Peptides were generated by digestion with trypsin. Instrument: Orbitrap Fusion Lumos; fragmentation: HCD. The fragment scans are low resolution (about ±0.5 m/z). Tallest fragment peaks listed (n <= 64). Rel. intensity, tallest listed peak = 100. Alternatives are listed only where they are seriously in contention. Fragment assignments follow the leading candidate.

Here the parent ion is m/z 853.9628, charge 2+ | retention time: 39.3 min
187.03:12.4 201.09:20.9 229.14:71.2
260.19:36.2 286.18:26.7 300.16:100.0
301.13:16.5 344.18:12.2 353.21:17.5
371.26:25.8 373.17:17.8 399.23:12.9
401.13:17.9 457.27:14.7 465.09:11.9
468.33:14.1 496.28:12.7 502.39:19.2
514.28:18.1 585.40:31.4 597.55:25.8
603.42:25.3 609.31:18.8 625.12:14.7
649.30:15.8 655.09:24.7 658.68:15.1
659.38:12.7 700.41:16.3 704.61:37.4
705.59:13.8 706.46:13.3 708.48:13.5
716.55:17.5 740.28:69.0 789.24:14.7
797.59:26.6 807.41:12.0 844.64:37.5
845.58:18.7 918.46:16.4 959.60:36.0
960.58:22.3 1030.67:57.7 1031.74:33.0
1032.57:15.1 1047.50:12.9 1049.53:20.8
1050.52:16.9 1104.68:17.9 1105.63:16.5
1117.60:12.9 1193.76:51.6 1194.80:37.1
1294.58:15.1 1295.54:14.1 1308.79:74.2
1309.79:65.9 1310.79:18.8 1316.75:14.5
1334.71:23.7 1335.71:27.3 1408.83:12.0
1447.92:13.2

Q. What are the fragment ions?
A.
260.19 y2
502.39 y4
603.42 y5
716.55 y6
844.64 y7
959.60 y8
1030.67 y9
1193.76 y10
597.55 y10^2+
1308.79 y11
655.09 y11^2+
704.61 y12^2+
740.28 y13^2+
797.59 y14^2+
229.14 b2
300.16 b3
399.23 b4
514.28 b5
1104.68 b10
1334.71 b12
1447.92 b13
585.40 y5-H2O
496.28 b5-H2O
659.38 b6-H2O
1316.75 b12-H2O
201.09 a2
371.26 a4
649.30 a6
845.58 y7 isotope
960.58 y8 isotope
1031.74 y9 isotope
1194.80 y10 isotope
1309.79 y11 isotope

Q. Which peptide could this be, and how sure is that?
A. LDAVDYADKLTEIIK
Chance of being right: 99%
Could also be: none

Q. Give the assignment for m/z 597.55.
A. The peak at m/z 597.55 is assigned to y10^2+, which represents the last 10 residues (YADKLTEIIK), charge 2+.

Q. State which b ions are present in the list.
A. b2, b3, b4, b5, b10, b12 and b13.